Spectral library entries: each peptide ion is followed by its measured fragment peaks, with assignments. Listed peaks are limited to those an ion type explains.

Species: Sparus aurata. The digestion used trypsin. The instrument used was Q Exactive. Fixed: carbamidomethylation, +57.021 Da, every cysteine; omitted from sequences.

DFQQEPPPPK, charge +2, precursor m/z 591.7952
84.04: 7807 (Imm-E-18)
84.08: 8695 (Imm-K-17)
88.04: 1567 (a_1)
101.07: 9674 (Imm-Q)
102.05: 4212 (Imm-E)
120.08: 5854 (Imm-F)
129.10: 9667 (y_1-18)
130.09: 2937 (y_1-17)
147.11: 5219 (y_1)
235.11: 9695 (a_2)
244.16: 3097 (y_2)
263.10: 2524 (b_2)
341.22: 7370 (y_3)
438.27: 6114 (y_4)
451.74: 2379 (y_8-18(2+))
535.32: 10000 (y_5)
646.35: 1186 (y_6-18)
792.42: 1858 (y_7)
903.45: 1685 (y_8-17)
Conf.: very high

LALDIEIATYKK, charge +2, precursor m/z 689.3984
102.05: 1484 (Imm-E)
129.10: 7145 (y_1-18)
130.09: 2565 (y_1-17)
136.08: 3519 (Imm-Y)
147.11: 4378 (y_1)
157.13: 7562 (a_2)
185.13: 10000 (b_2)
275.21: 1319 (y_2)
300.15: 4718 (int(ALD))
342.20: 1194 (int(LDI))
358.16: 999 (int(DIE))
413.24: 3364 (b_4)
438.27: 1210 (y_3)
539.32: 1957 (y_4)
597.34: 1924 (y_10(2+))
610.35: 3148 (y_5)
723.43: 2815 (y_6)
852.48: 4488 (y_7)
965.56: 3212 (y_8)
1080.59: 5025 (y_9)
1193.67: 2663 (y_10)
Conf.: high

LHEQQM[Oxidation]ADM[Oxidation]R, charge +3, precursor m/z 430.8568
101.07: 7749 (Imm-Q)
102.05: 5010 (Imm-E)
110.07: 10000 (Imm-H)
112.09: 1677 (Imm-R-17)
158.09: 1553 (y_1-17)
175.12: 6567 (y_1)
251.15: 6475 (b_2)
254.63: 1786 (b_4(2+))
258.15: 8945 (y_2-64)
322.15: 5698 (y_2)
373.18: 2749 (y_3-64)
380.19: 2764 (b_3)
437.18: 2478 (y_3)
444.22: 3154 (y_4-64)
508.21: 4622 (y_4)
508.25: 2129 (b_4)
636.31: 2795 (b_5)
Conf.: very high

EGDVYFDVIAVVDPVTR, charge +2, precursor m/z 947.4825
136.08: 2096 (Imm-Y)
169.13: 503 (int(PV-28))
173.13: 405 (int(VT-28))
175.12: 1732 (y_1)
185.09: 374 (int(DP-28))
197.13: 422 (int(PV))
201.12: 545 (int(VT))
213.09: 550 (int(DP))
263.14: 440 (int(VY))
272.12: 478 (int(GDV))
284.09: 1289 (b_3-18)
302.10: 2184 (b_3)
373.17: 1152 (a_4)
383.16: 892 (b_4-18)
401.17: 884 (b_4)
426.16: 969 (int(YFD))
455.26: 626 (y_4-17)
472.29: 10000 (y_4)
536.23: 393 (a_5)
546.22: 586 (b_5-18)
564.23: 524 (b_5)
587.31: 1071 (y_5)
686.38: 1483 (y_6)
785.45: 1982 (y_7)
826.33: 507 (b_7)
856.49: 3655 (y_8)
969.57: 3762 (y_9)
1068.64: 1354 (y_10)
1183.67: 2133 (y_11)
1330.73: 2220 (y_12)
1493.79: 1515 (y_13)
Conf.: very high